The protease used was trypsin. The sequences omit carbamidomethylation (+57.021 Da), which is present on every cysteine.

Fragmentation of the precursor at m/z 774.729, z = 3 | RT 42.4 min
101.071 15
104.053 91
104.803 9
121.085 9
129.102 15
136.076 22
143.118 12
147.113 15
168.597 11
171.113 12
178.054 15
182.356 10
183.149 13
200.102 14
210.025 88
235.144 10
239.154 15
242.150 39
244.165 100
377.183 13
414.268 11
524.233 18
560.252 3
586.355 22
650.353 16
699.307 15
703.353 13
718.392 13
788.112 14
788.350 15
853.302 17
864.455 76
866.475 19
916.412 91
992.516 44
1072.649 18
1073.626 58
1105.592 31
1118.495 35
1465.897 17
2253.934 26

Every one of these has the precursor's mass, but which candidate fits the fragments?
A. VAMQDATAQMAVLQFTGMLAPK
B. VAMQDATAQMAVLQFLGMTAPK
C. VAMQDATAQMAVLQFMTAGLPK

Answer: C

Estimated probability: 0.99
Fragment matches: [(101.071, "immonium Q"), (104.053, "immonium M"), (129.102, "y1-H2O"), (143.118, "a2"), (147.113, "y1"), (171.113, "b2"), (200.102, "int(AQ)"), (242.150, "int(LQ)"), (244.165, "y2"), (414.268, "y4"), (586.355, "y6"), (699.307, "b7-H2O"), (788.350, "b8"), (864.455, "y8"), (916.412, "b9"), (992.516, "y9"), (1105.592, "y10"), (1118.495, "b11")]